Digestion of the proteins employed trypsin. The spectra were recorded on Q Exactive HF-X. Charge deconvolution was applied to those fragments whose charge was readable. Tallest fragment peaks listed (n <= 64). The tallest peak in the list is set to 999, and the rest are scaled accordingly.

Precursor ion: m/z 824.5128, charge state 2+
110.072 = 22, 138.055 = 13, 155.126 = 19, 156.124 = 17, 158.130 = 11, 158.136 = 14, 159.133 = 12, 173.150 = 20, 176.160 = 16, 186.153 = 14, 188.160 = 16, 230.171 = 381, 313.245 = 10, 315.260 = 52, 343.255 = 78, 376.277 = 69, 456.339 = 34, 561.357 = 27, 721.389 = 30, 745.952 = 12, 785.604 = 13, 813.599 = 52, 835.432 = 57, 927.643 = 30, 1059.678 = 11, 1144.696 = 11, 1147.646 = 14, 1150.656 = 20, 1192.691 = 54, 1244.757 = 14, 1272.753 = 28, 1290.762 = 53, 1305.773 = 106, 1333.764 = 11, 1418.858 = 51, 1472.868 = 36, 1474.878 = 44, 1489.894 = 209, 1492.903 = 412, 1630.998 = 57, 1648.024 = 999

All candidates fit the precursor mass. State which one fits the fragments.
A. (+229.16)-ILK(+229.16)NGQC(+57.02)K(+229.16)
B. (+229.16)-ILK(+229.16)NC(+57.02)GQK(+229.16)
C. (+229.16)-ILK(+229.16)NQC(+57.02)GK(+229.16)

(+229.16)-ILK(+229.16)NC(+57.02)GQK(+229.16), candidate B. Compare the matched b and y ions: 10 for A, 12 for B and 10 for C.

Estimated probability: 99%
Peak annotations: 376.277 -> y1, 561.357 -> y3, 721.389 -> y4, 835.432 -> y5, 1192.691 -> y6, 1305.773 -> y7, 343.255 -> b1, 456.339 -> b2, 813.599 -> b3, 927.643 -> b4, 1144.696 -> b6, 1272.753 -> b7, 315.260 -> a1, 785.604 -> a3, 1244.757 -> a7, 1648.024 -> precursor, 230.171 -> cleaved tag